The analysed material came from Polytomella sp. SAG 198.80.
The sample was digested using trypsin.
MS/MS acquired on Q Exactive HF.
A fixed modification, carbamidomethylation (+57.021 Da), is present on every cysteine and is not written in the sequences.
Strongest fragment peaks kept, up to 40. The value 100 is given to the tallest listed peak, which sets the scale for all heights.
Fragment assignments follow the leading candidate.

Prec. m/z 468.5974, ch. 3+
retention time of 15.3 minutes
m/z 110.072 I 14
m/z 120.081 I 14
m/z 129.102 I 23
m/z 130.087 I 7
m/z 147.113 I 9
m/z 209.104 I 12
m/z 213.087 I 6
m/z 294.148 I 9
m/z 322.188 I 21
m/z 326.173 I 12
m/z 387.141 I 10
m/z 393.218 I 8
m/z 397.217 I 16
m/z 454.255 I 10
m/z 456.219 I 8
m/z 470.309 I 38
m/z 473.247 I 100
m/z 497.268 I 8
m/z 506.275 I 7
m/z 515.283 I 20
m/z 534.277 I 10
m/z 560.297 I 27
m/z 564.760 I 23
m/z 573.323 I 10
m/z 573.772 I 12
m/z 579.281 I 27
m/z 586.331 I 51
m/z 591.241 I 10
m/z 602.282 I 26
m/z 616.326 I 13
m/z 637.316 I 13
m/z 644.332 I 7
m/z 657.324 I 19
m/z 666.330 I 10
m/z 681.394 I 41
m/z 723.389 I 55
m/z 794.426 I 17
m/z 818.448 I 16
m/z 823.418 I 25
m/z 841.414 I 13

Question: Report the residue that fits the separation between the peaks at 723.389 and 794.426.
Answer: Gap of 71.037 observed, consistent with residue mass 71.037 for alanine (A).

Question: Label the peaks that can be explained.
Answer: 473.247 -> y4; 586.331 -> y5; 723.389 -> y6; 794.426 -> y7; 454.255 -> y8^2+; 560.297 -> y10^2+; 497.268 -> b5; 681.394 -> b7; 818.448 -> b8; 456.219 -> y4-NH3; 209.104 -> AH internal; 213.087 -> PD internal; 322.188 -> LAH internal; 326.173 -> PDL internal; 110.072 -> H immonium

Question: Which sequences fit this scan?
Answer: KGVPDLAHLPSNR, very strong